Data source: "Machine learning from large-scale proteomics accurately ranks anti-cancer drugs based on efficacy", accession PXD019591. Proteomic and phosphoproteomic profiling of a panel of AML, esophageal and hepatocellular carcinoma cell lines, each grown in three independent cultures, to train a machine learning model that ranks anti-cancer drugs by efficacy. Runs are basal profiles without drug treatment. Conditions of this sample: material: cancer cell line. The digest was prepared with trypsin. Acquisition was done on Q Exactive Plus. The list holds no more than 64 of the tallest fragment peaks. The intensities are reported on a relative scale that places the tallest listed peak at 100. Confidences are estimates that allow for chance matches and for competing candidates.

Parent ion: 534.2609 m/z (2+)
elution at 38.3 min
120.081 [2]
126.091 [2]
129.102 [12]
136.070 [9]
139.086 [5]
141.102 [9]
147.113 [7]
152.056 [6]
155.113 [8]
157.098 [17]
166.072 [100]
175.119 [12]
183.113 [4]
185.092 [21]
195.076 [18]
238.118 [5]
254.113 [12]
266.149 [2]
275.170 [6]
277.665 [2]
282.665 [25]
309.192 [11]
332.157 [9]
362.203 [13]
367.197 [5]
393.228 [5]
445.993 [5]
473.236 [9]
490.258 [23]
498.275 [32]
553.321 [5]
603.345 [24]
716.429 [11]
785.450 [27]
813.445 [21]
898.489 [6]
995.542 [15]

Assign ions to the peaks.
y(1)-H2O+ at 129.102, y(1)+ at 147.113, a(2)+ at 157.098, b(2)+ at 185.092, b(3)-H3PO4+ at 254.113, y(3)+ at 275.170, y(4)+ at 362.203, b(4)-H3PO4+ at 367.197, y(8)-H3PO4++ at 393.228, y(5)-NH3+ at 473.236, y(5)+ at 490.258, y(6)+ at 603.345, y(7)+ at 716.429, y(8)-H3PO4+ at 785.450

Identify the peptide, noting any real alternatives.
SPS[Phospho]LLQSGAK (99%)